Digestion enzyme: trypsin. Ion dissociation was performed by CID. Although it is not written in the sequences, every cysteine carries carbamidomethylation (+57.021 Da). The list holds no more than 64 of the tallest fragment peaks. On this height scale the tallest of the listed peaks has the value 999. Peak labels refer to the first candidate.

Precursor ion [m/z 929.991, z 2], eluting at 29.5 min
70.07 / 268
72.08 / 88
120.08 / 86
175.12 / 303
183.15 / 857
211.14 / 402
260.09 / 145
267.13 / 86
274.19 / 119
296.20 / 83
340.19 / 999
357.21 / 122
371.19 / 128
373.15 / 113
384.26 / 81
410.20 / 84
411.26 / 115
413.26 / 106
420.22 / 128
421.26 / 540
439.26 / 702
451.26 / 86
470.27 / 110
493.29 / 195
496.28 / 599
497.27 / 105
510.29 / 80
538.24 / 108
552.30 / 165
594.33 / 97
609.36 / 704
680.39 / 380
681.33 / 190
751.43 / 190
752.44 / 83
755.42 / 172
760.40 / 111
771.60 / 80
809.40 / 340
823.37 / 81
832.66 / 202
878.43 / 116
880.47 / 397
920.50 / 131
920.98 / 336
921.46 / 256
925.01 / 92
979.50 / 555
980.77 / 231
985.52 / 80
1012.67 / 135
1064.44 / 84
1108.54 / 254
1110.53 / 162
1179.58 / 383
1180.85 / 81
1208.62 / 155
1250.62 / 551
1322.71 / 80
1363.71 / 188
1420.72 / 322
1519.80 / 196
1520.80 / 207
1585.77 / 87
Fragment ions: 175.12: y1+ +R, 274.19: y2+ +V, 421.26: y3+ +F, 552.30: y4+ +M, 681.33: y5+ +E, 809.40: y6+ +Q, 979.50: y8+ +GL, 1108.54: y9+ +E, 1179.58: y10+ +A, 1250.62: y11+ +A, 1363.71: y12+ +I, 1420.72: y13+ +G, 1519.80: y14+ +V, 760.40: y14++, 211.14: b2+ +PI, 340.19: b3+ +E, 439.26: b4+ +V, 496.28: b5+ +G, 609.36: b6+ +I, 680.39: b7+ +A, 751.43: b8+ +A, 880.47: b9+ +E, 1585.77: b15+, 183.15: a2+, 411.26: a4+, 920.98: precursor-H2O++, 921.46: precursor-NH3++, 70.07: immonium P, 72.08: immonium V, 120.08: immonium F, 1520.80: y14+ iso1
Candidate: PIEVGIAAEGLQEMFVR
Certainty: 99%
Modifications: none
Formula: C83H135N21O25S
Monoisotopic mass: 1857.9659 Da
Bond coverage: 14 of 16
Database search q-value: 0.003
Peptide ends: one end was not made by the enzyme
Order not fixed by the main ion series: P1-I2, G10-L11